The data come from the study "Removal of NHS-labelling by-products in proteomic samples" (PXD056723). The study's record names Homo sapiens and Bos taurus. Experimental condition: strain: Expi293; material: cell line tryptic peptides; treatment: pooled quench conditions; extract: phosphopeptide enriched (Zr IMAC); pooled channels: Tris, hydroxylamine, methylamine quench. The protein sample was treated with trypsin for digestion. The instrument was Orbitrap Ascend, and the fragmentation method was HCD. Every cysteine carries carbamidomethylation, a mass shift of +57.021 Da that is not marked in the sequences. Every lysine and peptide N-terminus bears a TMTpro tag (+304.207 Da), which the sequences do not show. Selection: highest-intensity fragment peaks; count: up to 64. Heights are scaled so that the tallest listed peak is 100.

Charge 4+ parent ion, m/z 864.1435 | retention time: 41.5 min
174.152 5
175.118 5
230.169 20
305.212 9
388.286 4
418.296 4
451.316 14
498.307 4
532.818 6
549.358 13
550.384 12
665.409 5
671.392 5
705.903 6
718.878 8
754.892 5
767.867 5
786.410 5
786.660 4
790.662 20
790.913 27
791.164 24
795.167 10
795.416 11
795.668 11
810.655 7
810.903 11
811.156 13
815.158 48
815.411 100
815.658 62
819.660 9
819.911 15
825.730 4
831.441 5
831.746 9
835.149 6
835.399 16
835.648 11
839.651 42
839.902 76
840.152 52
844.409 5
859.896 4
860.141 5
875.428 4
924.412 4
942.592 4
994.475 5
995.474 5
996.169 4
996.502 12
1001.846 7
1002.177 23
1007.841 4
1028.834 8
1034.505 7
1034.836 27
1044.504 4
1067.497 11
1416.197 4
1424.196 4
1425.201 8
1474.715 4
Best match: SGKNS(+79.97)QEDS(+79.97)EDS(+79.97)EDKDVK
Reliability: 75%
Also possible: S(+79.97)GKNSQEDS(+79.97)EDS(+79.97)EDKDVK - 10%
These differ only in where the modification sits.
Precursor neutral mass: 3452.545 Da
Marked peaks for the leading candidate: 451.32: y1 +K; 550.38: y2 +V; 665.41: y3 +D; 549.36: y4^2 +K; 671.39: y6^2 +ED; 754.89: y7^2 +S(+79.97); 498.31: b4^2; 767.87: b8^2; 705.90: y7-98^2; 532.82: b5-98^2; 718.88: b8-98^2; 924.41: b11-98^2; 839.65: precursor-98^4; 859.90: precursor-17^4; 305.21: whole tag; 839.90: precursor-98^4+i; 840.15: precursor-98^4+2i; 860.14: precursor-17^4+i